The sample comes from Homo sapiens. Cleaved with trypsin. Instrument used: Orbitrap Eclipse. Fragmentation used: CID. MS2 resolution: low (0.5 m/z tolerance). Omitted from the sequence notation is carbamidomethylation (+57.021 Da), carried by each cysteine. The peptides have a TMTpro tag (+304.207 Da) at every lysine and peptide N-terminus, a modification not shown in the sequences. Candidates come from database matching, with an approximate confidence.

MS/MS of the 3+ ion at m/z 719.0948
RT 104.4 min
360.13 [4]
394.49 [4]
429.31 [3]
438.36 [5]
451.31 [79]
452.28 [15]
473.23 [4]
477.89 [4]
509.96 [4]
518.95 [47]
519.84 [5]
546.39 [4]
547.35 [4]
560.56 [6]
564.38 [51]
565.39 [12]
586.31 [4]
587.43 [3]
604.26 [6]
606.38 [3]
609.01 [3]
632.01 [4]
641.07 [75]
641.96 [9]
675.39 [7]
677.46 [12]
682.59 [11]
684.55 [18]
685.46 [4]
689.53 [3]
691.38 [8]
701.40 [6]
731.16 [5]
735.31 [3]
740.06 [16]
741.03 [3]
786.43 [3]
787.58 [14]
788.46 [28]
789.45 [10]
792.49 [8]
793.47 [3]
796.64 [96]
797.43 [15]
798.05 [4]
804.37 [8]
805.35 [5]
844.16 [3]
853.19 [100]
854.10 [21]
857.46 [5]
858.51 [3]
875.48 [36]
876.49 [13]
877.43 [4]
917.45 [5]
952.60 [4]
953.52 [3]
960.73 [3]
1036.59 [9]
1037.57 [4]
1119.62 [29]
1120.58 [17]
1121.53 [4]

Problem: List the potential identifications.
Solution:
  LEQISPFPFDLIK [0.99]

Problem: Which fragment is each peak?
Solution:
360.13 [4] unassigned
394.49 [4] unassigned
429.31 [3] unassigned
438.36 [5] unassigned
451.31 [79] y1
452.28 [15] y1 13C
473.23 [4] unassigned
477.89 [4] unassigned
509.96 [4] unassigned
518.95 [47] y6^2
519.84 [5] unassigned
546.39 [4] y2-H2O
547.35 [4] unassigned
560.56 [6] unassigned
564.38 [51] y2
565.39 [12] y2 13C
586.31 [4] unassigned
587.43 [3] unassigned
604.26 [6] unassigned
606.38 [3] unassigned
609.01 [3] unassigned
632.01 [4] unassigned
641.07 [75] y8^2
641.96 [9] unassigned
675.39 [7] b3
677.46 [12] y3
682.59 [11] b9^2
684.55 [18] y9^2
685.46 [4] unassigned
689.53 [3] unassigned
691.38 [8] unassigned
701.40 [6] unassigned
731.16 [5] unassigned
735.31 [3] unassigned
740.06 [16] b10^2
741.03 [3] unassigned
786.43 [3] unassigned
787.58 [14] b11-H2O^2
788.46 [28] b4
789.45 [10] b4 13C
792.49 [8] y4
793.47 [3] y4 13C
796.64 [96] b11^2
797.43 [15] unassigned
798.05 [4] unassigned
804.37 [8] unassigned
805.35 [5] unassigned
844.16 [3] unassigned
853.19 [100] b12^2
854.10 [21] unassigned
857.46 [5] b5-H2O
858.51 [3] unassigned
875.48 [36] b5
876.49 [13] b5 13C
877.43 [4] unassigned
917.45 [5] unassigned
952.60 [4] unassigned
953.52 [3] unassigned
960.73 [3] unassigned
1036.59 [9] y6
1037.57 [4] y6 13C
1119.62 [29] b7
1120.58 [17] b7 13C
1121.53 [4] unassigned

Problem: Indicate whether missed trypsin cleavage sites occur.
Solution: No.

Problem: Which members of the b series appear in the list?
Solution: b3, b4, b5, b7, b9, b10, b11 and b12.